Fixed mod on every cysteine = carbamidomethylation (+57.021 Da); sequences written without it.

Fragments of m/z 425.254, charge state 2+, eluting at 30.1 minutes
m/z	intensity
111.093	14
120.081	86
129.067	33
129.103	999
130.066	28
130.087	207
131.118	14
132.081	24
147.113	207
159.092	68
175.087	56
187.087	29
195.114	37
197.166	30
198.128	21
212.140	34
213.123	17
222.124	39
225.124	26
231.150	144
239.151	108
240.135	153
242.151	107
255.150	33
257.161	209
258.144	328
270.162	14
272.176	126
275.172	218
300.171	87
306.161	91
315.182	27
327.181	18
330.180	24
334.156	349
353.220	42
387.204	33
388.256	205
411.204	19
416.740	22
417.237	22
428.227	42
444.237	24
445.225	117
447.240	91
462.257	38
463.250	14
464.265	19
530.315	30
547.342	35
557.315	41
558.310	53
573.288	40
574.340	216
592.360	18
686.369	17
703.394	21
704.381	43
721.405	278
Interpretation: KFWIQK
Assignment confidence: 0.99
Other contenders: none
Modifications: none
Elemental formula: C43H64N10O8
Theoretical neutral mass: 848.4909 Da
Explained intensity: 63%
Species: Homo sapiens
What each peak is: 129.103 -> y1-H2O | 258.144 -> y2-NH3 | 721.405 -> y5 | 275.172 -> y2 | 574.340 -> y4 | 257.161 -> y2-H2O | 130.087 -> y1-NH3 | 147.113 -> y1 | 388.256 -> y3 | 445.225 -> b3-NH3 | 447.240 -> internal FWI | 120.081 -> imm F | 159.092 -> imm W | 558.310 -> b4-NH3 | 704.381 -> y5-NH3 | 428.227 -> internal WIQ | 444.237 -> b3-H2O | 417.237 -> precursor-NH3^2 13C | 416.740 -> precursor-NH3^2 | 703.394 -> b5 | 686.369 -> b5-NH3

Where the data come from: Biological source: Homo sapiens. Digestion: trypsin. Peptide fragmentation: HCD.